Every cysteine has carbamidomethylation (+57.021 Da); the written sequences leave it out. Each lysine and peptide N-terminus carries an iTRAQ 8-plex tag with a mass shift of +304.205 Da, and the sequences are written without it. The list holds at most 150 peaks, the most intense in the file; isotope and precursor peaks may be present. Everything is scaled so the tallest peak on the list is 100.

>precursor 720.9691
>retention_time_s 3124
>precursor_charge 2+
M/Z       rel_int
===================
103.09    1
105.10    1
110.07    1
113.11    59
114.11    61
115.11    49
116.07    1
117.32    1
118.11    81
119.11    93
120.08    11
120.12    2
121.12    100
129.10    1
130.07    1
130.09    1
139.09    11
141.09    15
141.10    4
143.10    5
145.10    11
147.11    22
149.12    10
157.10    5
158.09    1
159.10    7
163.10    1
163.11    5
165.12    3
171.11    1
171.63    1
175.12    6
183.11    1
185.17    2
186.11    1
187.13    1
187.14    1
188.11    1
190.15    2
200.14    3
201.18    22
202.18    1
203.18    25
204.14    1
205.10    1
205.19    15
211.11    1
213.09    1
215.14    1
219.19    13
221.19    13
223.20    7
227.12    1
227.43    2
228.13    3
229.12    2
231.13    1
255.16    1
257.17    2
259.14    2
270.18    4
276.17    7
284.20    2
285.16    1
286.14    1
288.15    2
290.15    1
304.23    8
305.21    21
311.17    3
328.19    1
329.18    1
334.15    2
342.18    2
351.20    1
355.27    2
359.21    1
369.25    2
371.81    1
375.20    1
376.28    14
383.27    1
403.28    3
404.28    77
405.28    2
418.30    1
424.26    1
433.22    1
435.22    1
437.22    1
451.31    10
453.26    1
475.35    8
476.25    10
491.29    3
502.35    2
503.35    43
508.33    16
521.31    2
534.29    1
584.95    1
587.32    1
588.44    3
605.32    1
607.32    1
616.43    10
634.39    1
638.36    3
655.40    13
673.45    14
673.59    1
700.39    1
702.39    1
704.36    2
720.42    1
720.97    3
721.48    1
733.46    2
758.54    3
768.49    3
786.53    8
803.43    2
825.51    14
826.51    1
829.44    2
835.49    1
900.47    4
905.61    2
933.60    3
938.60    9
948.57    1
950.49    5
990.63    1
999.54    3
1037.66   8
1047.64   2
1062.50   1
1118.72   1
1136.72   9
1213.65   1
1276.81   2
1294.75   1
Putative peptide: VVIGLFGK
Estimated probability: 99%
PTMs: only the fixed ones | Molecular formula: C55[13C]14H117N15[15N]2O15 | Calculated monoisotopic mass: 1439.9325 Da | Cleavages seen: 7 of 7 | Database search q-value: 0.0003 | Protein match: Peptidyl-prolyl cis-trans isomerase (PPIB, A0A8C2NNV8) | Location: 60-67 | Organism: Capra hircus
Ion assignments: 113.11 reporter ion, 114.11 reporter ion, 115.11 reporter ion, 118.11 reporter ion, 119.11 reporter ion, 120.12 reporter ion, 121.12 reporter ion, 171.11 IG internal, 305.21 intact tag, 376.28 a1, 383.27 VIGL internal, 404.28 b1, 405.28 b1 isotope, 451.31 y1, 475.35 a2, 503.35 b2, 508.33 y2, 588.44 a3, 616.43 b3, 655.40 y3, 673.45 b4, 720.97 parent++, 758.54 a5, 768.49 y4, 786.53 b5, 825.51 y5, 826.51 y5 isotope, 905.61 a6, 933.60 b6, 938.60 y6, 990.63 b7, 1037.66 y7

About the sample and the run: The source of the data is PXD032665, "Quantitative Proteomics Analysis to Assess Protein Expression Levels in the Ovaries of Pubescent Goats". Taxon: Capra hircus. The digestion used trypsin. Acquired on Q Exactive HF.